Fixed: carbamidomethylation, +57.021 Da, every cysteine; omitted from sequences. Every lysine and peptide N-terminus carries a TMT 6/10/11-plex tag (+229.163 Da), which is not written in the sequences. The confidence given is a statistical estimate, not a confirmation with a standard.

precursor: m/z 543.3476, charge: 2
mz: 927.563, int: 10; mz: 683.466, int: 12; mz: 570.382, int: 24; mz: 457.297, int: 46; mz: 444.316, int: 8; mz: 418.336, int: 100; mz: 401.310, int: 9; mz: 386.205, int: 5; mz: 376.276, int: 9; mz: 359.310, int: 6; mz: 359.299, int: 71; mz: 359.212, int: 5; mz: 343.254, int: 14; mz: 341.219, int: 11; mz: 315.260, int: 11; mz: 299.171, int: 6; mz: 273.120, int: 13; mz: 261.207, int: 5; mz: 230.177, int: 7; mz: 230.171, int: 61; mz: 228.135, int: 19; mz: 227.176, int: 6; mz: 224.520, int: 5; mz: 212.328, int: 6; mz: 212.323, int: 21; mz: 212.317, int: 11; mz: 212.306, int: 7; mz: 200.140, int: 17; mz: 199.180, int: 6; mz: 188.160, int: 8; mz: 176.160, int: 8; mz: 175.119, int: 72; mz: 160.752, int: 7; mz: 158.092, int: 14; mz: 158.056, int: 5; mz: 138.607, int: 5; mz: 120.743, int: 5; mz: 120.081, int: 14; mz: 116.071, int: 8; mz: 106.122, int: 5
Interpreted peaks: y1+ +R = 175.119, b1+ +L = 343.254, b2+ +N = 457.297, b3+ +I = 570.382, b4+ +L = 683.466, y1-NH3+ = 158.092, y2-NH3+ = 273.120, y3-NH3+ = 386.205, a1+ = 315.260, int. NIL = 341.219, intact tag = 230.171
Top candidate: LNILIDR
Assignment confidence: 0.98
Elemental formula: C46[13C]4H89N12[15N]O13 | Theoretical neutral mass: 1084.6807 Da | Intensity explained: 41% | Backbone bonds with an ion: 5 of 6 | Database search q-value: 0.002 | Protein: Phosphatidylinositol-3-phosphatase SAC1 (Sac1, Q9W0I6) | Position in protein: 351-357 | Order taken from the database: I5-D6

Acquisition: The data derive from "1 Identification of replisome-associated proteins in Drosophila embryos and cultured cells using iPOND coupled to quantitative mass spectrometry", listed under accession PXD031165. The origin of the sample is Drosophila melanogaster. The sample: material: whole embryos; time: 3-5 h after egg laying (post-MZT); extract: iPOND streptavidin pull-down of EdU-labelled nascent chromatin; multiplexed conditions: EdU pulse and thymidine chase replicates. Digestion: trypsin. Precursors were fragmented using HCD.